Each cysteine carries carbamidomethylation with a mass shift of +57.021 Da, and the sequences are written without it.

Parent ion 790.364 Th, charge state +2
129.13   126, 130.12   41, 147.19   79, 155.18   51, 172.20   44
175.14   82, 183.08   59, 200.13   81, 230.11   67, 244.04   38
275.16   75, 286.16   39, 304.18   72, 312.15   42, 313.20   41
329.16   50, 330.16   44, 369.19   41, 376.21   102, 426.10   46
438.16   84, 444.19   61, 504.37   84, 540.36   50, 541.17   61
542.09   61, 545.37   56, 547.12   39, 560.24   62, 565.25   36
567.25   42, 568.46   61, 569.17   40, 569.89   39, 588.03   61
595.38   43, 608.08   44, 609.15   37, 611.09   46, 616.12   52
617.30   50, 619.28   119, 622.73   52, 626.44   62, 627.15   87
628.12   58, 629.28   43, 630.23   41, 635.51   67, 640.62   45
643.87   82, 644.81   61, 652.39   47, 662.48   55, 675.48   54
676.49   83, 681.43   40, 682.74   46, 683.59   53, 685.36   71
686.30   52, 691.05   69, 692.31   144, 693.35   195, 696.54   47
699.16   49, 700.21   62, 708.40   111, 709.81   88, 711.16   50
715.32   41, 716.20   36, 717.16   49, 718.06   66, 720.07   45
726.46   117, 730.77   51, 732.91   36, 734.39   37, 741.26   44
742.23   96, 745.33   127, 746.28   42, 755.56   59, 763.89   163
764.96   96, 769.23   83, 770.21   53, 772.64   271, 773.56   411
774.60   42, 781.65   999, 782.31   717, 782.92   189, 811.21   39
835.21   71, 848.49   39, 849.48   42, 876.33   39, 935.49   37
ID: QAENDSSNDDKTKK, probability 99%
Chemical formula: C61H102N20O29; Theoretical neutral mass: 1578.7122 Da; Share of listed intensity explained: 35%; Taxon: Mus musculus
Fragment assignments:
y1-18: 129.13
y1: 147.19
b2-17: 183.08
b2: 200.13
y2: 275.16
b3-17: 312.15
b3: 329.16
y3: 376.21
b4-17: 426.10
y4: 504.37
b5-17: 541.17
y5: 619.28
b6-18: 627.15
b7-17: 715.32
y13^2: 726.46
y6: 734.39
prec-18^2: 781.65
prec-17^2: 782.31
y7: 848.49
y8: 935.49

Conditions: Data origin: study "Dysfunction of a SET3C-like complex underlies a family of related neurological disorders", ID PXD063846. Taxon: Mus musculus. The protein sample was treated with trypsin for digestion. Tandem mass spectra were obtained by HCD. Expect fragment mass errors of up to 0.5 m/z.